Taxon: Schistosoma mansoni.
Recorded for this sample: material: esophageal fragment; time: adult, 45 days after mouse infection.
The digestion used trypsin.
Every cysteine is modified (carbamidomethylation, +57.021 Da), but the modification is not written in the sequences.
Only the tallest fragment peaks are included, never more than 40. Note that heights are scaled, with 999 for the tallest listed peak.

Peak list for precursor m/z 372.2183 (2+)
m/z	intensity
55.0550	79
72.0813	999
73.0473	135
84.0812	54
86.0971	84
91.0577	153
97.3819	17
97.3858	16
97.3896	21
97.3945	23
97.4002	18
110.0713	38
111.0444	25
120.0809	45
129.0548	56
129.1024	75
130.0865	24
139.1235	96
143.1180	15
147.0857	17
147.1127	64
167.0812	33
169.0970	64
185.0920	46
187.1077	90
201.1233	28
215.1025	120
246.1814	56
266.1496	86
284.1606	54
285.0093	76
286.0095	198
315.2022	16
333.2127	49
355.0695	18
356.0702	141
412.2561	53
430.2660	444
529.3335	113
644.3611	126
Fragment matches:
147.1127	y1 +K
246.1814	y2 +V
333.2127	y3 +S
430.2660	y4 +P
529.3335	y5 +V
644.3611	y6 +D
215.1025	b2 +VD
129.1024	y1-H2O
130.0865	y1-NH3
315.2022	y3-H2O
412.2561	y4-H2O
187.1077	a2
167.0812	PS-H2O internal
185.0920	PS internal
266.1496	VPS-H2O internal
284.1606	VPS internal
72.0813	Imm-V
84.0812	Imm-K-NH3
Candidate: VDVPSVK (99%)
Molecular formula: C33H58N8O11; Monoisotopic mass: 742.4225 Da; Precursor error: -0.6 ppm; Share of listed intensity explained: 65%; Bonds covered: 6 of 6; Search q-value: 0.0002; Protein match: Neuroblast differentiation-associated protein AHNAK (A0A913KUR9); Protein's organism: Schistosoma mansoni; Measured neutral mass: 742.422 Da; Stretches of unproven order: none